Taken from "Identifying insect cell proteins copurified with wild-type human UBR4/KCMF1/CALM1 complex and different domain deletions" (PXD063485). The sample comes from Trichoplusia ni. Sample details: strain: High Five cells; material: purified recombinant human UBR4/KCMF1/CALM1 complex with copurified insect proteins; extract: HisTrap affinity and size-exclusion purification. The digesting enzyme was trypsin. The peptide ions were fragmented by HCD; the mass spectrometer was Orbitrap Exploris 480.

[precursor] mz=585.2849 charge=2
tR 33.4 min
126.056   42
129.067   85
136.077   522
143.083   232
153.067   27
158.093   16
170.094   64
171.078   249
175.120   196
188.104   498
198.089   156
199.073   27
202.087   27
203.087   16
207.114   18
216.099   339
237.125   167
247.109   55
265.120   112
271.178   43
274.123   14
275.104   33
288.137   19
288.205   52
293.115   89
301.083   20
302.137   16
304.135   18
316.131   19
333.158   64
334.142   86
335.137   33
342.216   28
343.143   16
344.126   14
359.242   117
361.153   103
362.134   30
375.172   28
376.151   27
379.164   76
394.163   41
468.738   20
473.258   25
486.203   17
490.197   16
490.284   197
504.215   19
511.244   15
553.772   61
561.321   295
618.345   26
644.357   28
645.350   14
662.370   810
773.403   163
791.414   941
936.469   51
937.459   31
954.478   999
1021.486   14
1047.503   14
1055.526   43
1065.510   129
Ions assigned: 136.077 is imm. Y; 158.093 is y1-NH3; 175.120 is y1; 188.104 is a2; 198.089 is b2-H2O; 199.073 is b2-NH3; 203.087 is AM internal; 216.099 is b2; 237.125 is TY-CO internal; 247.109 is TY-H2O internal; 265.120 is TY internal; 271.178 is y2-NH3; 274.123 is AMA internal; 275.104 is YE-H2O internal; 288.205 is y2; 293.115 is YE internal; 302.137 is ETA internal; 304.135 is TAM internal; 342.216 is y3-NH3; 359.242 is y3; 361.153 is b3-H2O; 362.134 is b3-NH3; 375.172 is TAMA internal; 376.151 is TYE-H2O internal; 379.164 is b3; 394.163 is TYE internal; 468.738 is y8-H2O++; 473.258 is y4-NH3; 490.197 is b4-H2O; 490.284 is y4; 561.321 is y5; 644.357 is y6-H2O; 645.350 is y6-NH3; 662.370 is y6; 773.403 is y7-H2O; 791.414 is y7; 936.469 is y8-H2O; 937.459 is y8-NH3; 954.478 is y8; 1055.526 is y9
First choice: NTYETAMAIR (confident)
Elemental formula: C49H80N14O17S
Precursor error: +0.5 ppm
Intensity explained: 83%
Backbone bonds with an ion: 9 of 9
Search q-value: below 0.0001
Precursor neutral mass: 1168.555 Da